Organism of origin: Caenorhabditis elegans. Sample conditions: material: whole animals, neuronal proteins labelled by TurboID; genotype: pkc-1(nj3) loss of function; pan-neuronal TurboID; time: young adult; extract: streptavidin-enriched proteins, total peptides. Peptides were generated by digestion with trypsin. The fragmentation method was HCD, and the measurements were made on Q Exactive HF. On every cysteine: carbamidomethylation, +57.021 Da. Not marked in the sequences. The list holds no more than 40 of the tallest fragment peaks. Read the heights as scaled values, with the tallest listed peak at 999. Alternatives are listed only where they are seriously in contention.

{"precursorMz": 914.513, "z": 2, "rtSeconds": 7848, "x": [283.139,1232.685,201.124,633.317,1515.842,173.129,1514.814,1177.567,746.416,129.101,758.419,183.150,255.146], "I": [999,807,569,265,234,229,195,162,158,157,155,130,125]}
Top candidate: SLIPGQPIYLIGIDSNK [0.90]
Mods: none | Chemical formula: C84H138N20O25 | Share of listed intensity explained: 81% | Cleavages seen: 5 of 16 | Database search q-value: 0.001 | Precursor neutral mass: 1827.011 Da
Peak labels: 633.317 y6, 746.416 y7, 1232.685 y11, 1514.814 y14, 201.124 b2, 129.101 y1-H2O, 173.129 a2, 283.139 int. PGQ